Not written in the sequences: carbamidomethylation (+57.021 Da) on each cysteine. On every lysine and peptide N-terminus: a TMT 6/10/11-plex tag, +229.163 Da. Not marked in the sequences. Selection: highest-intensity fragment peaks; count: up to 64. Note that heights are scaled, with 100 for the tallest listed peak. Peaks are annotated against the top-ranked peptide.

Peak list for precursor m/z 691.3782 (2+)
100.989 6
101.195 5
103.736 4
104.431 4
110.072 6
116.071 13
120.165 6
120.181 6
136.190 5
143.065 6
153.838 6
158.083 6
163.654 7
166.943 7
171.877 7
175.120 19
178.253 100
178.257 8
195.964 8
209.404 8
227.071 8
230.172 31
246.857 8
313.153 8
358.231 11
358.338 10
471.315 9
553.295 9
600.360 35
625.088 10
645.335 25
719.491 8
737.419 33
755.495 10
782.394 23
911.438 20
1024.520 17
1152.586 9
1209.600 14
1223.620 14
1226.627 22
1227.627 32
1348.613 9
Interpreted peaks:
175.120	y1
645.335	y6
782.394	y7
911.438	y8
1024.520	y9
358.231	b1
471.315	b2
600.360	b3
737.419	b4
313.153	internal-PSQ
110.072	immonium H
230.172	tag ion
Call: QLEHPSQSAR [very strong]
Mass error: +7.7 ppm | Explained intensity: 39% | Cleavages seen: 5 of 9 | From protein: Ferredoxin (Dhaf_2795, B8FXA0) | Position in protein: 471-480 | Taxon: Desulfitobacterium hafniense | Specificity: one end was not made by the enzyme | Residues whose order the peaks leave open: P5-A9

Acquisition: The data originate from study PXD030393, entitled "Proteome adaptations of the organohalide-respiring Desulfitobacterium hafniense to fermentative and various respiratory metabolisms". Taxonomy: Desulfitobacterium hafniense DCB-2. Recorded for this sample: strain: DCB-2; material: cells; extract: OFF-Gel peptide fraction; fraction: 09. Protease for the digest: trypsin. Fragment spectra were generated by HCD and measured on Orbitrap Fusion Lumos.